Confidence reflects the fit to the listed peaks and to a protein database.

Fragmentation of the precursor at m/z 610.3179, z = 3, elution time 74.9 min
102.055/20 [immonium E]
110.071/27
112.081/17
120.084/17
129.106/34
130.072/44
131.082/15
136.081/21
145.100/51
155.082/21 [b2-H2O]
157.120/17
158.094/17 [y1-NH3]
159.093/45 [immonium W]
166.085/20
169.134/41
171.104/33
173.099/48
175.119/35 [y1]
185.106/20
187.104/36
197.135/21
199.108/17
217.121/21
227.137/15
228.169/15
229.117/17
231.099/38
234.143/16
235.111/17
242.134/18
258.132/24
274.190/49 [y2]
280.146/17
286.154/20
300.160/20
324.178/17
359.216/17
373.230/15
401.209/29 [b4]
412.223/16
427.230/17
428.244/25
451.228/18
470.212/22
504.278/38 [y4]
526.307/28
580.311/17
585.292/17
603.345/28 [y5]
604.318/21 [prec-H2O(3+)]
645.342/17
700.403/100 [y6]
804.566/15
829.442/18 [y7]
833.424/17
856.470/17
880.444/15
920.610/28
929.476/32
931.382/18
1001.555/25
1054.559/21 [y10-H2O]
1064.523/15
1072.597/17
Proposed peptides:
1) TALDVAWAATEPVTEVR	high, 90%
Modifications: none
Theoretical neutral mass: 1827.9367 Da
Precursor mass error: -2.6 ppm
Matched intensity: 28%
Bonds covered: 7 of 16
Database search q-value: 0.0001
Neutral mass: 1827.932 Da

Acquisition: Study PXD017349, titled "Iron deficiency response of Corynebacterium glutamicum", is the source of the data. Taxon: Corynebacterium glutamicum ATCC 13032. Experimental condition: strain: ATCC 13032; genotype: wild type; material: cells; medium: glucose minimal medium; time: late exponential phase; treatment: regular iron; dose: 36 µM iron. Protein cleavage by trypsin. The mass spectrometer used for acquisition was TripleTOF 6600.